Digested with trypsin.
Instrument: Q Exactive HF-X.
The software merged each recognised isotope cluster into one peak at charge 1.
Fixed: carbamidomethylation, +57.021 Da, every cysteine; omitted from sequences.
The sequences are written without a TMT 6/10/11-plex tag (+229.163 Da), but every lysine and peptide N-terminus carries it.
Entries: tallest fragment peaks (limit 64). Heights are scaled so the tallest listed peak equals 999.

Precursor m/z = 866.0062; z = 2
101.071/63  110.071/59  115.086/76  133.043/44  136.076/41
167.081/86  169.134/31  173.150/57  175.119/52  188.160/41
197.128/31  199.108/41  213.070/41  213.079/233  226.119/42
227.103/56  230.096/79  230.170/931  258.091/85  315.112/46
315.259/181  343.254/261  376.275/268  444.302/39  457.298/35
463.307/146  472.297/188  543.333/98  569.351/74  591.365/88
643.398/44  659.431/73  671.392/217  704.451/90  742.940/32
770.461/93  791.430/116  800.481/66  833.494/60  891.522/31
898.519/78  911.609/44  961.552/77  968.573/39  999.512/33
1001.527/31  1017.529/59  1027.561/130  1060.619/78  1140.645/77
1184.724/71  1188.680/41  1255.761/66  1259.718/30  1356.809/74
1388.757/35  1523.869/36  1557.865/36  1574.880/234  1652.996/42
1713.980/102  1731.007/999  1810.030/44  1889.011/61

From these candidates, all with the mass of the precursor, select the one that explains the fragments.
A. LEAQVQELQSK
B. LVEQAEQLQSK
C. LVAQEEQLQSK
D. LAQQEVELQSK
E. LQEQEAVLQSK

A

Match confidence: very strong, 99%
Peak identities: {"y1+": 376.275, "y2+": 463.307, "y3+": 591.365, "y4+": 704.451, "y5+": 833.494, "y6+": 961.552, "y7+": 1060.619, "y8+": 1188.680, "y9+": 1259.718, "y10+": 1388.757, "b1+": 343.254, "b2+": 472.297, "b3+": 543.333, "b4+": 671.392, "b5+": 770.461, "b6+": 898.519, "b7+": 1027.561, "b8+": 1140.645, "a1+": 315.259, "a2+": 444.302, "a4+": 643.398, "precursor+": 1731.007, "imm. Q": 101.071, "intact tag": 230.170}